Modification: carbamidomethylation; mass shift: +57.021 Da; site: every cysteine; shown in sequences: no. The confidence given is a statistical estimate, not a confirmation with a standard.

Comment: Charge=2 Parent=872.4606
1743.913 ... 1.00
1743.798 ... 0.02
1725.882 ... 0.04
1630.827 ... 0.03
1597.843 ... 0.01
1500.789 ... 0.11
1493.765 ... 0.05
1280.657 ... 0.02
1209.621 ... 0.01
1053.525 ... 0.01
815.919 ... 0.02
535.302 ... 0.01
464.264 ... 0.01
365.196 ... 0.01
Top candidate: IHNVAGVCHRDLKPQ, probability 99%
Elemental formula: C74H122N26O21S
Monoisotopic mass: 1742.8999 Da
Matched intensity: 96%
Cleavages seen: 8 of 14
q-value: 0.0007
Identified fragments:
365.196 b3
464.264 b4
535.302 b5
815.919 y14^2
1053.525 y8
1209.621 y10
1280.657 y11
1493.765 y13
1500.789 b13
1597.843 b14
1630.827 y14
1743.913 prec

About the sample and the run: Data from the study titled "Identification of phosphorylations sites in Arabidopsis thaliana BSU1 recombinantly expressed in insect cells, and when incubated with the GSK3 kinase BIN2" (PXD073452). The sample was sourced from Arabidopsis thaliana. Digestion: chymotrypsin.